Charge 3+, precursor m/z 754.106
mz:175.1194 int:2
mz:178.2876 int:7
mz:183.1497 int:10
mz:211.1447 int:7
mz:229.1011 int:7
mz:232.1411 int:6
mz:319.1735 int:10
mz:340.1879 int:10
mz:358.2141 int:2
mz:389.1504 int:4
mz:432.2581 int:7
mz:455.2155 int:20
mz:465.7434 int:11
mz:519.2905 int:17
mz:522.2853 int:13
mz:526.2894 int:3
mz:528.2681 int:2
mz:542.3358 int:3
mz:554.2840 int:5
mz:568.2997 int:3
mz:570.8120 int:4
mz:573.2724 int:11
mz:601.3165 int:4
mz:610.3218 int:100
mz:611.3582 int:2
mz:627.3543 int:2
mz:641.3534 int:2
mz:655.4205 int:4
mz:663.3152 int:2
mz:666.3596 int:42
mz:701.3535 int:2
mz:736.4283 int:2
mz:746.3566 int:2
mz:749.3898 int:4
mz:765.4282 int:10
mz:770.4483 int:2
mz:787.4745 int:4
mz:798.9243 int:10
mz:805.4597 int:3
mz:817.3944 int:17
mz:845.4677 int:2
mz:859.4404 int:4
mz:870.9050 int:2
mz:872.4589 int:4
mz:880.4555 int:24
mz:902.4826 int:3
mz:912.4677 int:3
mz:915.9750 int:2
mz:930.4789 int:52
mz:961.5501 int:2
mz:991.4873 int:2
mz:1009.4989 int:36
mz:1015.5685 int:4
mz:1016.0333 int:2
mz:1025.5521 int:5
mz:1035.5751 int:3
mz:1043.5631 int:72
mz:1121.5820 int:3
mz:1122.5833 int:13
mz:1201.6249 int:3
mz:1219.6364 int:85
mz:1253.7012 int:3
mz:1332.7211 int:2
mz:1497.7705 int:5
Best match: KTVFVPGLAILC(+57.02)GVFDALAIR, 60%
Observed mass: 2259.296 Da
Peak labels:
y1: 175.1194
y6-NH3: 641.3534
y7: 805.4597
y9: 961.5501
y10: 1121.5820

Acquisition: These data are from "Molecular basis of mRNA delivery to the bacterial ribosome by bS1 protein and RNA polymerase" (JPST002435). The sample material stems from Escherichia coli. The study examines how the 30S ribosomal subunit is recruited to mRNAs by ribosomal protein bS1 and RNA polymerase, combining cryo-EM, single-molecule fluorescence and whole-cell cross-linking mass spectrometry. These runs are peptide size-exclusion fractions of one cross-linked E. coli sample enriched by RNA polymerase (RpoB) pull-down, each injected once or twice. Conditions of this sample: fraction: peptide SEC fraction 8. The proteins underwent trypsin digestion. Acquired on Orbitrap Fusion Lumos with HCD.